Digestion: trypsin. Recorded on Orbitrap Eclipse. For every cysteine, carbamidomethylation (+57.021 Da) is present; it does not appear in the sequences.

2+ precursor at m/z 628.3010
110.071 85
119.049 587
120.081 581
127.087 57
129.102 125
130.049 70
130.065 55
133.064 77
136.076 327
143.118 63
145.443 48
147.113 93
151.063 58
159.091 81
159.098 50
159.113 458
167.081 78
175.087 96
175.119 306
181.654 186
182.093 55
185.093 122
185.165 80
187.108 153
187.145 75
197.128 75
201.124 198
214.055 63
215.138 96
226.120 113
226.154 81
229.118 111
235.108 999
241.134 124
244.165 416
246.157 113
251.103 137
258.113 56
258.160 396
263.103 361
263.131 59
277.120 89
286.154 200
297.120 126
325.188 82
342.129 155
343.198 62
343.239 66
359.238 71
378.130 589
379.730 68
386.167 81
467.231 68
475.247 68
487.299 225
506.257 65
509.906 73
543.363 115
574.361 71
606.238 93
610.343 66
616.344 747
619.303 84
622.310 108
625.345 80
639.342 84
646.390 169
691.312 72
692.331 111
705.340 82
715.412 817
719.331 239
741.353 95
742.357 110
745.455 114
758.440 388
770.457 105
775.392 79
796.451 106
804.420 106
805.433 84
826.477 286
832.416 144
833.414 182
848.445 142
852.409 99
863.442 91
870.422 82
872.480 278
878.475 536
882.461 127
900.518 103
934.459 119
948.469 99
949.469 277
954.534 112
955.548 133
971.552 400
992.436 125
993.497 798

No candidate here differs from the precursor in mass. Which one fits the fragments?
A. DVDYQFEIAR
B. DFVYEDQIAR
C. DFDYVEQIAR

DFDYVEQIAR (C). Count of matched b and y ions: 3 for A, 6 for B and 10 for C.

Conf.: confident
Fragment assignments:
235.108 a2
715.412 y6
993.497 y8
616.344 y5
378.130 b3
120.081 imm. F
878.475 y7
263.103 b2
136.076 imm. Y
175.119 y1
487.299 y4
992.436 b8-H2O
246.157 y2
619.303 prec-H2O²⁺
359.238 y3